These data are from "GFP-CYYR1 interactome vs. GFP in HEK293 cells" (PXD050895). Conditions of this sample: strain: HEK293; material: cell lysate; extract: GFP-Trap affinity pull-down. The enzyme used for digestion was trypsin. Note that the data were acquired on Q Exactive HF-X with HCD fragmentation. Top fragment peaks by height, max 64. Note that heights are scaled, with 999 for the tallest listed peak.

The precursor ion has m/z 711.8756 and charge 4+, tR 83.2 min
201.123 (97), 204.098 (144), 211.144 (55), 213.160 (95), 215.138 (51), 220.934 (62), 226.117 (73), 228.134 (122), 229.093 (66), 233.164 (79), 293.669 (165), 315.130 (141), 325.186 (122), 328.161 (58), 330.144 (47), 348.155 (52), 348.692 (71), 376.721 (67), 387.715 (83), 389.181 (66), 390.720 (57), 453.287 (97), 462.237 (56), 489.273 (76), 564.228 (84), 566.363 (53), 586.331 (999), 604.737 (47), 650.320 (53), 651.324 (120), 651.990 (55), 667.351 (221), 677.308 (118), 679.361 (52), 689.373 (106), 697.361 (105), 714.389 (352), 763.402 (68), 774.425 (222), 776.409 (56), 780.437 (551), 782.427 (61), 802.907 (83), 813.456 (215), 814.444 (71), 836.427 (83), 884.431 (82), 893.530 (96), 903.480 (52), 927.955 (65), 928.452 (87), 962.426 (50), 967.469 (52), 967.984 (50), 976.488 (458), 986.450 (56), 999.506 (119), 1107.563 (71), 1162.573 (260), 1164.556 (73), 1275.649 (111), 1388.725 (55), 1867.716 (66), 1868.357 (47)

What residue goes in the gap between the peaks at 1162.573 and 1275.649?
Spacing 113.076 -> leucine or isoleucine (L/I), residue mass 113.084.

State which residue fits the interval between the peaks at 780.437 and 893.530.
The spacing comes out at 113.093. That corresponds to leucine or isoleucine (L/I), residue mass 113.084.

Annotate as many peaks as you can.
229.093 b3 | 325.186 internal-PNI | 328.161 b4 | 348.155 y3-NH3 | 390.720 b8(2+) | 462.237 y4 | 564.228 internal-PSYSE | 650.320 b7-NH3 | 651.324 y16(3+) | 667.351 b7 | 677.308 internal-PSYSEL | 689.373 y6 | 763.402 b8-NH3 | 776.409 b15-H2O(2+) | 780.437 b8 | 802.907 y13(2+) | 884.431 y14(2+) | 893.530 b9 | 927.955 y15(2+) | 928.452 y15(2+)+i | 967.469 y16-H2O(2+) | 967.984 y16-NH3(2+) | 976.488 y16(2+) | 999.506 y8 | 1162.573 y9 | 1275.649 y10 | 1388.725 y11

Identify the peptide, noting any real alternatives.
- NGGVKPNIIPSYSELIYYFRAPSMK (confident, 99%)

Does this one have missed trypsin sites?
The chain stayed uncut after R20, which makes 1.

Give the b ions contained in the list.
b3, b4, b7, b8 and b9.

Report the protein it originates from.
Xaa-Arg dipeptidase (PM20D2, Q8IYS1), residues 257 to 281.

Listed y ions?
y4, y6, y8, y9, y10, y11, y13, y14, y15 and y16.